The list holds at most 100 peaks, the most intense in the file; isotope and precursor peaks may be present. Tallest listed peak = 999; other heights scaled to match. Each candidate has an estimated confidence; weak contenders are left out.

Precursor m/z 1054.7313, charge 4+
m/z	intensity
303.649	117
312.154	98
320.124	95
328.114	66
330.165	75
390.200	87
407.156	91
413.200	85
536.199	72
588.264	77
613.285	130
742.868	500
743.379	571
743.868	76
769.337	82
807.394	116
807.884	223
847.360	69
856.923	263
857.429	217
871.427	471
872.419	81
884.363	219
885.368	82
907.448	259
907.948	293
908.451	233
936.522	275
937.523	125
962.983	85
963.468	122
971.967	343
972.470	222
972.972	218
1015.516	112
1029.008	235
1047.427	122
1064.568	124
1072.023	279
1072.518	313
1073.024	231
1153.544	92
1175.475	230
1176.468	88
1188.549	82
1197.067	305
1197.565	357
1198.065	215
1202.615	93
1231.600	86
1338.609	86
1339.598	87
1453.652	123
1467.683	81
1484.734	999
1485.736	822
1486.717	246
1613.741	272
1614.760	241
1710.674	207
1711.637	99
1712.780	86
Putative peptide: LFETDYDYQGSFDEISYSLETVEPGVTDRFVSSYEK (prob. 0.90)
Modifications: none | Molecular formula: C190H271N41O68 | Calculated monoisotopic mass: 4214.9008 Da | Mass error: -1.1 ppm | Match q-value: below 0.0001 | Source protein: Septation ring formation regulator EzrA (ezrA, Q8DTQ3) | Protein's organism: Streptococcus mutans | Stretches of unproven order: L1-E3, T4-Y6, G10-E14, S18-L19, P24-V26, T27-D28, R29-V31, S32-K36
Peak assignments:
y13 1484.73
y13 M+1 1485.74
y13++ 742.87
y21++ M+1 1197.57
y17++ 971.97
y19++ M+1 1072.52
y21++ 1197.07
y16++ M+1 907.95
y19++ 1072.02
y15++ 856.92
y16++ 907.45
y16++ M+2 908.45
y19++ M+2 1073.02
b9 1175.48
y17++ M+1 972.47
b7 884.36
y17++ M+2 972.97
y15++ M+1 857.43
y21++ M+2 1198.07
b14 1710.67
y5 613.29
y17-NH3++ 963.47
b8 1047.43
y14++ 807.39
y8 1015.52
internal-EIS-H2O 312.15
y20++ 1153.54
internal-DYQ 407.16
b9 M+1 1176.47
b3 390.20
y10 1231.60
b7 M+1 885.37
y21-NH3++ 1188.55
b6 769.34
b5-H2O 588.26
internal-EIS 330.17

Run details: Sample from Streptococcus mutans serotype C. Experimental condition: material: cytoplasmic membrane; medium: Terleckyj defined medium; genotype: sfp deletion. enzyme=trypsin. Instrument = Q Exactive HF.